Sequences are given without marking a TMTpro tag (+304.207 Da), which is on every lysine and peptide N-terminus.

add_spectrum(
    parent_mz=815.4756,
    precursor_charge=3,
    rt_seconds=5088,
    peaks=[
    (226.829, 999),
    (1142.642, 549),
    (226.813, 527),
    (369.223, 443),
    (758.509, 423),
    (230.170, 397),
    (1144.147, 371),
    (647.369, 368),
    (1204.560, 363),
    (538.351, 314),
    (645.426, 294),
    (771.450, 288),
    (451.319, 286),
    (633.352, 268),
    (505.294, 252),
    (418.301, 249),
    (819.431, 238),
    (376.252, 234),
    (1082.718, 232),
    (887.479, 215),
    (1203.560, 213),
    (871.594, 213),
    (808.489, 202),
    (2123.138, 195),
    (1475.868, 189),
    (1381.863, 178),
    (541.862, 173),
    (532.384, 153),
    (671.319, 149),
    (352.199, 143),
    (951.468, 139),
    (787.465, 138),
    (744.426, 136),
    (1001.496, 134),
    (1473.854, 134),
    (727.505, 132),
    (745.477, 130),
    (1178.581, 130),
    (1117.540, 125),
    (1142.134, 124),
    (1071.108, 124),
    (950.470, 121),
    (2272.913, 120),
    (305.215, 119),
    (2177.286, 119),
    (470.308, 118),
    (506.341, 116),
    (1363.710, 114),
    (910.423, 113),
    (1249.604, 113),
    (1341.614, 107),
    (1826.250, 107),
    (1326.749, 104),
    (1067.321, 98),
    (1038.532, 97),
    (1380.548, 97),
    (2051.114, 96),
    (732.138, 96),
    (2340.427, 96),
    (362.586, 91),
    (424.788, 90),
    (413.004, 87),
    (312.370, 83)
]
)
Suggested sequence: AEQWMLDALAQKK (50%) / AEQWMIDALAQKK (50%)
The sequence fits with Ile and with Leu.
Observed mass: 2443.405 Da
Ions assigned (best match): 451.319: y1, 506.341: y3++, 1082.718: y4, 541.862: y4++, 1381.863: y7, 376.252: b1, 505.294: b2, 633.352: b3, 819.431: b4, 950.470: b5, 1178.581: b7, 305.215: intact tag, 951.468: b5 13C

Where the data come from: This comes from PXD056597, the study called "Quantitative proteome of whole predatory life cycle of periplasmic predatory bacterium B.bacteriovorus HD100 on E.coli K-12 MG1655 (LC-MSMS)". Sampled organism(s): Bdellovibrio bacteriovorus HD100. Experimental condition: strain: HD100 and K-12 MG1655; material: cell pellet; genotype: wild type; medium: Ca/HEPES buffer. enzyme=trypsin. Source instrument: Orbitrap Fusion Lumos.